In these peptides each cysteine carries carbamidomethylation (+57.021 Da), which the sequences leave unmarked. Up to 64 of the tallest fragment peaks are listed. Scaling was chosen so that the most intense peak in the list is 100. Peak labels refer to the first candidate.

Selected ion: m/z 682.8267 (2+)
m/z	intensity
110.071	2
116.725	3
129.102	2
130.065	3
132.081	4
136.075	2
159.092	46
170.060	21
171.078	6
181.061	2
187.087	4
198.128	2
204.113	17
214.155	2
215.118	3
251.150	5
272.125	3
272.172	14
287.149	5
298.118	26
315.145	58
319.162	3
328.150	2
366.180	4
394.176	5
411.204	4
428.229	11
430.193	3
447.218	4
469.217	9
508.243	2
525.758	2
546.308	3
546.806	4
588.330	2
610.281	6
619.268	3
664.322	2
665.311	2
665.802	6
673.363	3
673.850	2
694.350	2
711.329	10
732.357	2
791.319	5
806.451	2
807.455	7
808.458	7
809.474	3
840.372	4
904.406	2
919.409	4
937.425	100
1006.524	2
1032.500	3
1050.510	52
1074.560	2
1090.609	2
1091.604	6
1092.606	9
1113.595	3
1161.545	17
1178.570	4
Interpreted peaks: 319.162 is y3 +GDK; 447.218 is y4 +Q; 610.281 is y5 +Y; 711.329 is y6 +T; 840.372 is y7 +E; 937.425 is y8 +P; 469.217 is y8^2+; 1050.510 is y9 +L; 525.758 is y9^2+; 1178.570 is y10 +Q; 315.145 is b2 +WQ; 428.229 is b3 +L; 129.102 is y1-H2O; 430.193 is y4-NH3; 919.409 is y8-H2O; 1032.500 is y9-H2O; 1161.545 is y10-NH3; 298.118 is b2-NH3; 411.204 is b3-NH3; 287.149 is a2; 328.150 is int(PET); 619.268 is int(PETYQ); 136.075 is Imm-Y; 159.092 is Imm-W
Best match: WQLPETYQGDK
Match confidence: firm, 99%
Formula: C62H89N15O20
Calculated mass: 1363.6408 Da
Mass error: -1.5 ppm
Intensity explained: 68%
Bond coverage: 8 of 10
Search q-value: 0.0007
Protein match: Heparan sulfate proteoglycan 2 (Hspg2, F1LTJ5)
Species: Rattus norvegicus
Neutral mass: 1363.639 Da
Termini: one end was not made by the enzyme
Order not shown by the fragments: G9-K11

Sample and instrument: organism=Rattus norvegicus. The sample: material: decellularized polycaprolactone fiber reinforced biotube. Proteins were digested with trypsin. The peptide ions were fragmented by HCD; the mass spectrometer was Orbitrap Fusion.